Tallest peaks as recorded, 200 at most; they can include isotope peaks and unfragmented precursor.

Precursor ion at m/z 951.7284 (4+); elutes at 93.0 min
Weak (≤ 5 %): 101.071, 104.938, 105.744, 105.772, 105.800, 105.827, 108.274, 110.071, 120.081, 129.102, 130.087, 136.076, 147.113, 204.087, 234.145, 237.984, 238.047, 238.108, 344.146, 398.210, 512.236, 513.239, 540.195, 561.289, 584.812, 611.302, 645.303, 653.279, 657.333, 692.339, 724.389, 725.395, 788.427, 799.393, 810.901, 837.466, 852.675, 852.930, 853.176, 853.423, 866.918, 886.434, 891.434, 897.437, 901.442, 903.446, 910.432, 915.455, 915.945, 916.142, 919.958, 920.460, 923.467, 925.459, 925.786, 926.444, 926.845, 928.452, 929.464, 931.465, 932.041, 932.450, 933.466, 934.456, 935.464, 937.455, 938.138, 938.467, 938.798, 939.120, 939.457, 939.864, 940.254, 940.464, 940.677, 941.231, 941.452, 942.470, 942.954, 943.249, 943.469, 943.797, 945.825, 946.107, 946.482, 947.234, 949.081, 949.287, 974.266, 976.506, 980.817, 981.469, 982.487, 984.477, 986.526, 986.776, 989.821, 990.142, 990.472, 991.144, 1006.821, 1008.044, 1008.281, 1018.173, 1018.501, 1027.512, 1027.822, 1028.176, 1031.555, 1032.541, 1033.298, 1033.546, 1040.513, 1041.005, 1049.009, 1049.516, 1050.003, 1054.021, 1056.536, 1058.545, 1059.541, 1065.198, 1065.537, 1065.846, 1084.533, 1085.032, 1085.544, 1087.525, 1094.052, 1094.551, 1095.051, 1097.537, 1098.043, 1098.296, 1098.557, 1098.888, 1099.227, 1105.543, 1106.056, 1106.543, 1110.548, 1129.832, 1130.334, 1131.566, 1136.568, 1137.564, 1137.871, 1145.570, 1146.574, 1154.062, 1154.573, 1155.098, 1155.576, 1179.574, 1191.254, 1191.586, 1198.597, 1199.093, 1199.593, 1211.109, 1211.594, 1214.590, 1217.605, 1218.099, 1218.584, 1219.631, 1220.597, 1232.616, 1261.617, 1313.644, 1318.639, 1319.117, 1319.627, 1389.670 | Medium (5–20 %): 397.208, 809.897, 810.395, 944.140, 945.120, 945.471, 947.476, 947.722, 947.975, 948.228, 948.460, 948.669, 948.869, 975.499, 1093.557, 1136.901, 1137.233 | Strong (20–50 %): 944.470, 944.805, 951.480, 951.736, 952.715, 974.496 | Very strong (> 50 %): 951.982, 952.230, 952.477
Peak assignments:
y1 147.113
y2 234.145
y3 397.208
y4 512.236
y5 611.302
y6 724.389
y7 837.466
y9 1031.555
y10 2+ 584.812
y19 2+ 1093.557
y25 3+ 982.487
b6 788.427
b8 974.496
b13 2+ 809.897
b14 2+ 866.918
b15 2+ 940.464
b17 2+ 1040.513
b18 2+ 1097.537
b19 2+ 1154.062
b20 2+ 1211.109
b21 2+ 1261.617
b22 2+ 1318.639
b24 3+ 944.140
b25 3+ 989.821
b26 3+ 1027.512
b27 3+ 1065.198
b29 3+ 1136.568
y1-H2O 129.102
y1-NH3 130.087
y19-H2O 2+ 1084.533
b19-NH3 2+ 1145.570
precursor-H2O 4+ 947.234
precursor-NH3 4+ 947.476
int PERFN[Deamidated] 645.303
immonium H 110.071
immonium F 120.081
immonium Y 136.076
y3 isotope 398.210
y4 isotope 513.239
y6 isotope 725.395
b13 2+ isotope 810.395
b13 2+ 2nd isotope 810.901
b24 3+ isotope 944.470
b24 3+ 2nd isotope 944.805
precursor-NH3 4+ isotope 947.722
precursor-NH3 4+ 2nd isotope 947.975
precursor-NH3 4+ 3rd isotope 948.228
b8 isotope 975.499
b8 2nd isotope 976.506
b27 3+ isotope 1065.537
y19-H2O 2+ isotope 1085.032
y19 2+ isotope 1094.052
y19 2+ 2nd isotope 1094.551
y19 2+ 3rd isotope 1095.051
b18 2+ isotope 1098.043
b29 3+ isotope 1136.901
b29 3+ 2nd isotope 1137.233
b29 3+ 3rd isotope 1137.564
b19 2+ isotope 1154.573
Call: LRELFEADPERFN[Deamidated]NFSLNLNTNHGHILVDYSK [0.98]
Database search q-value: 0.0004

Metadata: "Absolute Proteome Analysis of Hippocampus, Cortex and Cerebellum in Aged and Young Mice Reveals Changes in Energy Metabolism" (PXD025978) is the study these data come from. Sampled organism(s): Mus musculus. Conditions of this sample: strain: C57BL/10J; extract: SDS lysate, MED FASP LysC and trypsin digest. Protease used: trypsin. Run on Q Exactive HF, fragmented with HCD.